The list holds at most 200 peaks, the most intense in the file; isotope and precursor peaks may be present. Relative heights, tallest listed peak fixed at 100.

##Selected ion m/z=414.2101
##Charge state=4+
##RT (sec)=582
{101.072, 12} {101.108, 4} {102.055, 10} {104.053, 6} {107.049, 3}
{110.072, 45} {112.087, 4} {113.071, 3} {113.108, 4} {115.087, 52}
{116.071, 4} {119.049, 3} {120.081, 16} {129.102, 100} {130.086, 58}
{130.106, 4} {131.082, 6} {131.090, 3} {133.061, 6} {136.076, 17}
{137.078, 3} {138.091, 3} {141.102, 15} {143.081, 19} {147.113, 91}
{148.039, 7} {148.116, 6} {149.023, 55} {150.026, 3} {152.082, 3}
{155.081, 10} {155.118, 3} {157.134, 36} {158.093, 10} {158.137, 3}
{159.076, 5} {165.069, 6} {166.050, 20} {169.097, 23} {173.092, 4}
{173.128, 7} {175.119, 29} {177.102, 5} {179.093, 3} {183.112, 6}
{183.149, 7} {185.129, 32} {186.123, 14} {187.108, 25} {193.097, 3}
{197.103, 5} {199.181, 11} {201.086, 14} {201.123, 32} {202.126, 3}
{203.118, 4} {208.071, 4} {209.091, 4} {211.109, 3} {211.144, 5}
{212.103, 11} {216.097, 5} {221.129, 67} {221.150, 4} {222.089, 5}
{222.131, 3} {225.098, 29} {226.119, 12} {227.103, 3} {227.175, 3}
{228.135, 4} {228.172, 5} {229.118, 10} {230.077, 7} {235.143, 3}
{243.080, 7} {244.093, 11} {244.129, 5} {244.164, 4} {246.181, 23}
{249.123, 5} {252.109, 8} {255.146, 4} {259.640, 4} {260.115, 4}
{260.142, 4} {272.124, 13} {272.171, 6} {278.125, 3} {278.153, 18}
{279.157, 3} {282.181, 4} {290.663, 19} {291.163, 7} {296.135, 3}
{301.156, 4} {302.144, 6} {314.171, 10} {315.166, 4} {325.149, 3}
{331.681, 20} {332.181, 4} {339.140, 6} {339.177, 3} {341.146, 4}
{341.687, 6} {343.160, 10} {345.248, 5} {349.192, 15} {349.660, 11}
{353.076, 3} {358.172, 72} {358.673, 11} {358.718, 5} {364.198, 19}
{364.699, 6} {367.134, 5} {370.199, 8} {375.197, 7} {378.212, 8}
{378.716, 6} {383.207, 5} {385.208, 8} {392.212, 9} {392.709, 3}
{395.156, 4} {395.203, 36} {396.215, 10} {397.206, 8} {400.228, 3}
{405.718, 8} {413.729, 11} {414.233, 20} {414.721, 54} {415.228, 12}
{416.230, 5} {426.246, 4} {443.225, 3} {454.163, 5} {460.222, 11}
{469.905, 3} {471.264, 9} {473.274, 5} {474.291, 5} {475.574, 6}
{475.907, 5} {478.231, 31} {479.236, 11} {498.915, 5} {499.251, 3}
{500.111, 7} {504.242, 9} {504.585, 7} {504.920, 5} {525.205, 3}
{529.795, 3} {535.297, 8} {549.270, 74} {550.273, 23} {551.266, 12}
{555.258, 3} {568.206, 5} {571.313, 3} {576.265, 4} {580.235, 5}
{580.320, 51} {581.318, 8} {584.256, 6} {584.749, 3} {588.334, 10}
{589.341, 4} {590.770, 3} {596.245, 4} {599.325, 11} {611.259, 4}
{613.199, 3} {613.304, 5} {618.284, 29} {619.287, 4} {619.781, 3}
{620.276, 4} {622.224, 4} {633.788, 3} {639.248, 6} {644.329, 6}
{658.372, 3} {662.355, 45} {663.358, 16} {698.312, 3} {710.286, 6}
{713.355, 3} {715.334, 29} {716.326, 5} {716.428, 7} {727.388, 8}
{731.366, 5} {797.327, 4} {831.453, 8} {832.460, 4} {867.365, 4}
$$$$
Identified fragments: 147.113 = y1 | 246.181 = y2 | 345.248 = y3 | 173.128 = y3++ | 474.291 = y4 | 588.334 = y5 | 716.428 = y6 | 358.718 = y6++ | 831.453 = y7 | 529.795 = y9++ | 644.329 = y11++ | 475.574 = y12+++ | 504.585 = y13+++ | 143.081 = b2 | 596.245 = b6 | 710.286 = b7 | 590.770 = b11++ | 129.102 = y1-H2O | 130.086 = y1-NH3 | 228.172 = y2-H2O | 571.313 = y5-NH3 | 212.103 = b3-H2O | 115.087 = a2 | 278.125 = internal-ASH-H2O | 296.135 = internal-ASH | 339.140 = internal-SHN | 343.160 = internal-DNL | 358.172 = internal-DKN | 367.134 = internal-HND | 101.108 = Imm-K | 102.055 = Imm-E | 110.072 = Imm-H | 130.106 = y1-H2O iso1 | 131.090 = y1-NH3 iso1 | 148.116 = y1 iso1 | 475.907 = y12+++ iso1 | 504.920 = y13+++ iso1 | 589.341 = y5 iso1 | 832.460 = y7 iso1
Proposed peptides:
1. AASHNDNLDKNEVVK, near certain, 99%
Formula: C68H112N22O26 | Error: -0.3 ppm | Bonds covered: 12 of 14 | Stretches of unproven order: N5-D6

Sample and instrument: Digestion enzyme: trypsin. The instrument in this experiment was Q Exactive HF; ions were fragmented by HCD.